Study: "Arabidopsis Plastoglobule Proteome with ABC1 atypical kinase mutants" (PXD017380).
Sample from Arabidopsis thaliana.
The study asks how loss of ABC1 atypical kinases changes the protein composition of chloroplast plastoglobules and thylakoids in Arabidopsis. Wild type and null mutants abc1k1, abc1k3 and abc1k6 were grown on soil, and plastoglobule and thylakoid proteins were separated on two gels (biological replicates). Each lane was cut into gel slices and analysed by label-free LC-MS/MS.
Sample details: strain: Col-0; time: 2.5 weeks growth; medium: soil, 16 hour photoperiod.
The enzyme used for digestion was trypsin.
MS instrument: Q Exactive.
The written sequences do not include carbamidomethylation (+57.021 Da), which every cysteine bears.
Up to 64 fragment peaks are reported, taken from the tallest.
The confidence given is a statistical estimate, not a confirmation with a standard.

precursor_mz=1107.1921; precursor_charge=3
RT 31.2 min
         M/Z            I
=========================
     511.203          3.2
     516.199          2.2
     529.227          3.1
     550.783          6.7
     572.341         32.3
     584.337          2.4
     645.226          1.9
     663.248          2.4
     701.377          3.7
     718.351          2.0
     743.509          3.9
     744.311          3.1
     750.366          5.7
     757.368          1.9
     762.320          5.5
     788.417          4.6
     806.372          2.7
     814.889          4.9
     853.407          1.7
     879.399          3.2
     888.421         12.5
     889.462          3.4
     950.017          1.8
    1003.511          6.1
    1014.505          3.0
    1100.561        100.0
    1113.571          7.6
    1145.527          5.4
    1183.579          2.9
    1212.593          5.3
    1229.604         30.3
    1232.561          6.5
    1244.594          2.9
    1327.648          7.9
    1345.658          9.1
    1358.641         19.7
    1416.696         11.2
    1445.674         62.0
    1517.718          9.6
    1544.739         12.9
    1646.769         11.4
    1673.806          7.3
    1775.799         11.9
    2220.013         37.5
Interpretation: ESSTEEVKPSASIATEEVSEEPNTSEPQVTK
Chance of being right: 99%
Formula: C137H223N35O60
Calculated monoisotopic mass: 3318.5474 Da
Explained intensity: 93%
Observed mass: 3318.554 Da
Stretches of unproven order: E1-E6, K8-A11, P27-K31
Peak annotations: b5-H2O 516.199, internal-PNTSE 529.227, y10²⁺ 550.783, y5 572.341, b6-H2O 645.226, b6 663.248, y6 701.377, b7-H2O 744.311, b15-H2O²⁺ 750.366, b7 762.320, y7 788.417, b16-H2O²⁺ 814.889, b17-H2O²⁺ 879.399, b17²⁺ 888.421, y8 889.462, y9 1003.511, y10 1100.561, b11 1145.527, y11-NH3 1212.593, y11 1229.604, b12 1232.561, b13-H2O 1327.648, b13 1345.658, y12 1358.641, b14 1416.696, y13 1445.674, b15 1517.718, y14 1544.739, b16 1646.769, y15 1673.806, b17 1775.799, b21 2220.013